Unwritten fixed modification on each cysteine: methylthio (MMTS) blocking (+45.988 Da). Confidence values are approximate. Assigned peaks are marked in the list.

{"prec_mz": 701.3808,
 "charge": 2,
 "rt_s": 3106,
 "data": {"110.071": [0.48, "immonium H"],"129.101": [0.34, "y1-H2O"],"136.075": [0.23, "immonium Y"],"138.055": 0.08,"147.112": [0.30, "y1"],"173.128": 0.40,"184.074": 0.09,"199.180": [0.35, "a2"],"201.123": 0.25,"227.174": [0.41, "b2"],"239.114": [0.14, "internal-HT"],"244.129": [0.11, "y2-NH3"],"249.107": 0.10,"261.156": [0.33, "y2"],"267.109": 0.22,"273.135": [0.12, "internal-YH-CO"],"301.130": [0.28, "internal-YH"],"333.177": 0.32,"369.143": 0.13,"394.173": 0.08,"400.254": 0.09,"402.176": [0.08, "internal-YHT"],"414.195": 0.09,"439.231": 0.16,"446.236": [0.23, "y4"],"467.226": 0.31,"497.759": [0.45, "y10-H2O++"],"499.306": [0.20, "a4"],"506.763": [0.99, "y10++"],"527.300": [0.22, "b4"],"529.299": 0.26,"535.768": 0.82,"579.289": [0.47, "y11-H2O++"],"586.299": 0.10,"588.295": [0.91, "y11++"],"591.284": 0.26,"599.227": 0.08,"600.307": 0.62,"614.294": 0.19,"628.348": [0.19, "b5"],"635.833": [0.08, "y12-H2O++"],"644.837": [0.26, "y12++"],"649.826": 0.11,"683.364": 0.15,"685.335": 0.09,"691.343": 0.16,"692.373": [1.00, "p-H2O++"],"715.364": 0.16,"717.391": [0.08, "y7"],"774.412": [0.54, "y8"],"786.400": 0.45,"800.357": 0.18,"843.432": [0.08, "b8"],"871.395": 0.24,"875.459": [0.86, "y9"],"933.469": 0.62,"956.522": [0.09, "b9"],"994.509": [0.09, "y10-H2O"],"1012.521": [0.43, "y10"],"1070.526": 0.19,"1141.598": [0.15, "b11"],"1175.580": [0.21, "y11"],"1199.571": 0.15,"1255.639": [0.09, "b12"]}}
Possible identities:
- LLYHTGGTLGQNK: 99%
Modified residues: none; Formula: C62H100N18O19; Calculated mass: 1400.7412 Da; Mass error: +4.2 ppm; Backbone bonds with an ion: 10 of 12; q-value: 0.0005; Protein's organism: Heligmosomoides polygyrus; Residues the ladder does not order: G7-T8, G10-Q11
Probably co-isolated: TVEHFADAPVGEK (2+, m/z 700.35): b2 (201.123), y3 (333.177), b4 (467.226), y5 (529.299), b5 (614.294), b6 (685.335), y7 (715.364), y8 (786.400), b7 (800.357), b8 (871.395), y9 (933.469), y10 (1070.526), y11 (1199.571)

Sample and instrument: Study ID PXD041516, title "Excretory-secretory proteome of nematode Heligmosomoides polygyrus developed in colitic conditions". Taxon: Heligmosomoides polygyrus bakeri. Sample details: material: excretory-secretory products; time: L4 stage (6 days post infection). The peptides result from digestion with trypsin. Instrument for these spectra: LTQ Orbitrap Elite.